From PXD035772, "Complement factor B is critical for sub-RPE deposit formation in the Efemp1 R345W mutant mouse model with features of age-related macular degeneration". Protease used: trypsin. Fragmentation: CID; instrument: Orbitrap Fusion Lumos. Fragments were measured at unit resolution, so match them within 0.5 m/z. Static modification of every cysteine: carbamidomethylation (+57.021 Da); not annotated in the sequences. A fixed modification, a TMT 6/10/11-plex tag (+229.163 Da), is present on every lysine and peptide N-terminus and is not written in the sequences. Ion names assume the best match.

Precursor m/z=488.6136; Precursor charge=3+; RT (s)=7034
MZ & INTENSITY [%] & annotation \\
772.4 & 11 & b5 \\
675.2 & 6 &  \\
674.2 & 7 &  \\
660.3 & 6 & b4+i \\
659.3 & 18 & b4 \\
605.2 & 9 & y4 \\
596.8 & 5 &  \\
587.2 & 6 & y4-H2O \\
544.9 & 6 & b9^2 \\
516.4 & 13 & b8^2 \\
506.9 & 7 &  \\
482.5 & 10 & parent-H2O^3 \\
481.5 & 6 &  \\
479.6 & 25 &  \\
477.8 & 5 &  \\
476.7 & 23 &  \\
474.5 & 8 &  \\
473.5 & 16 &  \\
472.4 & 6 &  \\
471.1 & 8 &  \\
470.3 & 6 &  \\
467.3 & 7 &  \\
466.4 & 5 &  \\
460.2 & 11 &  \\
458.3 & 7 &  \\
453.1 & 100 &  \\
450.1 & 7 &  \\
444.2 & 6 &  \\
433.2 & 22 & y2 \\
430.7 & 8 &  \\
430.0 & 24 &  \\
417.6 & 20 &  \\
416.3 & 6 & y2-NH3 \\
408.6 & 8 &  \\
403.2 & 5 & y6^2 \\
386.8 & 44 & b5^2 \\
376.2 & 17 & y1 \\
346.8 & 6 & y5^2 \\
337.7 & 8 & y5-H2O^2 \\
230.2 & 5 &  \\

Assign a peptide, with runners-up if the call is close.
NIMALSDGGK (secure, 99%)

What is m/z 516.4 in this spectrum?
The signal at m/z 516.4 corresponds to b8^2, namely the first 8 residues (NIMALSDG), charge 2+.